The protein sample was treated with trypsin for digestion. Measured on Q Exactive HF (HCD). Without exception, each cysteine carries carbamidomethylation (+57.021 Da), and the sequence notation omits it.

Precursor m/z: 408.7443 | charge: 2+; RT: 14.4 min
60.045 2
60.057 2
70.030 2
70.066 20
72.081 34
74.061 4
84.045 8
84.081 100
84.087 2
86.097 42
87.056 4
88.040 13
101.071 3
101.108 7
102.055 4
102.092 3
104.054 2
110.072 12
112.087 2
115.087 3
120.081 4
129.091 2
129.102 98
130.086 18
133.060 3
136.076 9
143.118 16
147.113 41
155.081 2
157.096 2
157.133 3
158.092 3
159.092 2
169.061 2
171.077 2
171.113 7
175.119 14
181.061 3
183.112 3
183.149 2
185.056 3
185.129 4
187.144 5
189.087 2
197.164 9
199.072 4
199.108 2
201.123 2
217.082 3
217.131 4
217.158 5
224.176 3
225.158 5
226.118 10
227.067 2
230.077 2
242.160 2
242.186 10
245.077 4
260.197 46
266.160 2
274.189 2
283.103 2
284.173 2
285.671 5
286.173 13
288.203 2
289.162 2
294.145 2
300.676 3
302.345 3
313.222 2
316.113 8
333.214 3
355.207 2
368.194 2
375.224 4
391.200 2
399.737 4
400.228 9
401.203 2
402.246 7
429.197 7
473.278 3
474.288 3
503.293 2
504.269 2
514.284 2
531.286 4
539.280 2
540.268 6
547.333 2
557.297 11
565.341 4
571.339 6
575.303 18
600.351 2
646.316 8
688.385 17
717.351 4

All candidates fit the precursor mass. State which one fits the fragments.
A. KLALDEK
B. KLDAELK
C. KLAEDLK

C, namely KLAEDLK.

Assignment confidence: 0.98
Identified fragments:
E-H2O immonium	84.05
K-NH3 immonium	84.08
L/I immonium	86.10
D immonium	88.04
a1	101.11
E immonium	102.06
y1-H2O	129.10
y1-NH3	130.09
y1	147.11
b2-H2O	224.18
b2-NH3	225.16
b2	242.19
y2	260.20
b3	313.22
AED internal	316.11
y3	375.22
precursor-H2O^2+	399.74
precursor-NH3^2+	400.23
LAED internal	429.20
y4	504.27
b5-H2O	539.28
b5-NH3	540.27
b5	557.30
y5	575.30
y6	688.39
Another precursor seems to contribute: VADELNR, 2+, precursor 408.71. Ions: b2 171.11, y1 175.12, y2 289.16, y3 402.25, y4 531.29, y5 646.32, y6 717.35